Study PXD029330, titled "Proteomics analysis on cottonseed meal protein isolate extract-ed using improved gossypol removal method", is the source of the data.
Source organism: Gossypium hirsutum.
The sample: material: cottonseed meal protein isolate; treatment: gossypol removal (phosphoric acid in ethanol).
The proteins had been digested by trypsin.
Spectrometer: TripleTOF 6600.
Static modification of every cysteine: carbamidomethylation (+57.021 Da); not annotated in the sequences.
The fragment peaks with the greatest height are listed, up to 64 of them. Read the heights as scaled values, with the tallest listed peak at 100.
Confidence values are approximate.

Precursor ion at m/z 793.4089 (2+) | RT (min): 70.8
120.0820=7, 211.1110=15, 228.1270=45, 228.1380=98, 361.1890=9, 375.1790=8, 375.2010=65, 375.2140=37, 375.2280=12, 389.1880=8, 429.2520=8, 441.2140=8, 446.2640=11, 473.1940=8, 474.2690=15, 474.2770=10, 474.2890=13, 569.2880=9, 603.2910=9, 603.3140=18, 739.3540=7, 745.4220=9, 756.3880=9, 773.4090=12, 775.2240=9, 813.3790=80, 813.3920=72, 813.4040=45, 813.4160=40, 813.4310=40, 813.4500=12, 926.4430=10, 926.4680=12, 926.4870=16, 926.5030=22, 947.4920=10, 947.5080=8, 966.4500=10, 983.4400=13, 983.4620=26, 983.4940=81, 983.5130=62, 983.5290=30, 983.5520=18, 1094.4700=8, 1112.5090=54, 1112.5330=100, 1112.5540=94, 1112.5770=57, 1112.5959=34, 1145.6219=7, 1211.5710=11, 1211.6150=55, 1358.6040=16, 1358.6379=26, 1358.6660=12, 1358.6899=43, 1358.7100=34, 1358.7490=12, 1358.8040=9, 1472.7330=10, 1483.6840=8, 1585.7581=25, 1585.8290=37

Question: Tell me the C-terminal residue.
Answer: It is lysine (K).

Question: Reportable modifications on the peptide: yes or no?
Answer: No, there is none to report.

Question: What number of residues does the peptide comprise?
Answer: The peptide is 13 residues long.

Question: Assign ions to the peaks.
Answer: 120.0820 is imm(F), 211.1110 is b2-NH3, 228.1380 is b2, 361.1890 is int(NFV), 375.2010 is b3, 441.2140 is y3, 474.2690 is b4, 603.3140 is b5, 745.4220 is a7, 756.3880 is b7-NH3, 773.4090 is b7, 813.3920 is y6, 926.4870 is y7, 983.4940 is y8, 1112.5540 is y9, 1211.6150 is y10, 1358.6899 is y11, 1472.7330 is y12

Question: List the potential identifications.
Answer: INFVEGLPFQYMK
Match probability: 99%
Not ruled out: n/a

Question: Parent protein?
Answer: Major pollen allergen Bet v 1-E-like (LOC107896607, Q9FUI6), residues 56 to 68 (shared; other genes: 14).

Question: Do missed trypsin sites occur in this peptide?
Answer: No missed sites.

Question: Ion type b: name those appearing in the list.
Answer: b2, b3, b4, b5 and b7.

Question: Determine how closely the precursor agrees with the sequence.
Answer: The expected m/z is 793.4078, making the error +1.4 ppm.